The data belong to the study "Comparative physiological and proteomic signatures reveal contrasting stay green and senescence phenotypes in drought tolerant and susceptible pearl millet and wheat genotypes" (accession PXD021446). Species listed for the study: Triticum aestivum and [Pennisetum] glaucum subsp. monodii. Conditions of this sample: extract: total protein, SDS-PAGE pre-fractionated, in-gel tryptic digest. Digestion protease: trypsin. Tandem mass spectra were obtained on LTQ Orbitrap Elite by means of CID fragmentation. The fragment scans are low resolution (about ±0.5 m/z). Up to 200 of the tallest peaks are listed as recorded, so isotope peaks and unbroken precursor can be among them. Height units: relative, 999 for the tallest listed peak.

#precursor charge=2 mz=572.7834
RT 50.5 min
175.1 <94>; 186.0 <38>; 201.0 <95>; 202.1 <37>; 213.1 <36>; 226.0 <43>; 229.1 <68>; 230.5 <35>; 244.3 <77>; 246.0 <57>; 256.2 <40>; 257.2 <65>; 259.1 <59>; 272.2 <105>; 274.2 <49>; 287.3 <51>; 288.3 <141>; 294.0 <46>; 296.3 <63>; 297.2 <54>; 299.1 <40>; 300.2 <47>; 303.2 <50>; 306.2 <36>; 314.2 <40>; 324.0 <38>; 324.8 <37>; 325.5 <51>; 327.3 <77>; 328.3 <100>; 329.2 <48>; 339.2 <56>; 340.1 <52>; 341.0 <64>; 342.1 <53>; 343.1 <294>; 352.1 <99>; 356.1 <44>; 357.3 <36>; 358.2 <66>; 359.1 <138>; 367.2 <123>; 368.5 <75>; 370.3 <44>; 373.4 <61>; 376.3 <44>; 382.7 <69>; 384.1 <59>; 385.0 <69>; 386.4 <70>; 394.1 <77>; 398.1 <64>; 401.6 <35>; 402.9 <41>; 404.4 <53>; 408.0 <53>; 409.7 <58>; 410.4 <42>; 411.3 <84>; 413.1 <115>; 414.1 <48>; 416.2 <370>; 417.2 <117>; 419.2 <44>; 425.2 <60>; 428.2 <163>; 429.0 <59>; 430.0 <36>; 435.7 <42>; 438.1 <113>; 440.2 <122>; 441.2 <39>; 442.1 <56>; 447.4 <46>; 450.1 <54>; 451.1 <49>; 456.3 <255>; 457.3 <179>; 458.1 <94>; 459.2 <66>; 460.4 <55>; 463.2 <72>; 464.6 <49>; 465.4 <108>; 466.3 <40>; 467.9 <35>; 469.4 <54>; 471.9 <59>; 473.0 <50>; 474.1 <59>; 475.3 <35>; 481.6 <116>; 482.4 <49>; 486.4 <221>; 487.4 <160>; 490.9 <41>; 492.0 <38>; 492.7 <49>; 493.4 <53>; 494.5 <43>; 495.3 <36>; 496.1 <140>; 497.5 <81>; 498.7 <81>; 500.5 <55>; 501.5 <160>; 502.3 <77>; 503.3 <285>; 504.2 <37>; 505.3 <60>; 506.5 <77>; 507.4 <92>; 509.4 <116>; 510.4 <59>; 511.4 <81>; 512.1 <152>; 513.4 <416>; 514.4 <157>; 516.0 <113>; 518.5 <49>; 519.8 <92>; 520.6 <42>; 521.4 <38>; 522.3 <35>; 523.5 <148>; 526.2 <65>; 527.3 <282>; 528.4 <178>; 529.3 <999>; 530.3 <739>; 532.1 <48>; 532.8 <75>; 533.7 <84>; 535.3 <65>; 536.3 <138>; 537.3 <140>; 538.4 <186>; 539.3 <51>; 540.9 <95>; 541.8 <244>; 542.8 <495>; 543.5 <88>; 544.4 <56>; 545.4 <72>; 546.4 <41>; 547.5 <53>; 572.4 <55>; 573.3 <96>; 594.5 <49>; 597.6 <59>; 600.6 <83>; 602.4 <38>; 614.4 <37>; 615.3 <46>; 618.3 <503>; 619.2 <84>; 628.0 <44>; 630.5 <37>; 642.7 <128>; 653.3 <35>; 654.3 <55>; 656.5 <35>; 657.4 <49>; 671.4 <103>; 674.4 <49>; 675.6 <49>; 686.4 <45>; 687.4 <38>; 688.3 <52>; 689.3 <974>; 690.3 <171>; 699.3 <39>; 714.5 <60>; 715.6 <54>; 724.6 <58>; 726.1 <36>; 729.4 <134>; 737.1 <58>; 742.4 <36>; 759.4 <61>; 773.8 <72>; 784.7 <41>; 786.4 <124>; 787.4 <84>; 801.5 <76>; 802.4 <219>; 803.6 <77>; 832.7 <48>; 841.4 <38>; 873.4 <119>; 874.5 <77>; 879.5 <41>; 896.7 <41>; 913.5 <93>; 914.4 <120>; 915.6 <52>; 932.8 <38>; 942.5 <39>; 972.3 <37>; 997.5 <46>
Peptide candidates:
#1 AAEALADSGPSR (confident)
Formula: C46H77N15O19 | Calculated monoisotopic mass: 1143.5520 Da | Bond coverage: 9 of 11 | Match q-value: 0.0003 | Precursor neutral mass: 1143.552 Da
Identified fragments:
mz,ion
689.3,y7
618.3,y6
416.2,y4
343.1,b4
503.3,y5
527.3,b6
456.3,b5
802.4,y8
690.3,y7 isotope
428.2,a5
537.3,y11 2+
359.1,y3
729.4,b8
786.4,b9
873.4,y9
417.2,y4 isotope
509.4,b6-H2O
272.2,b3
175.1,y1
619.2,y6 isotope
874.5,y9 isotope
803.6,y8 isotope
504.2,y5 isotope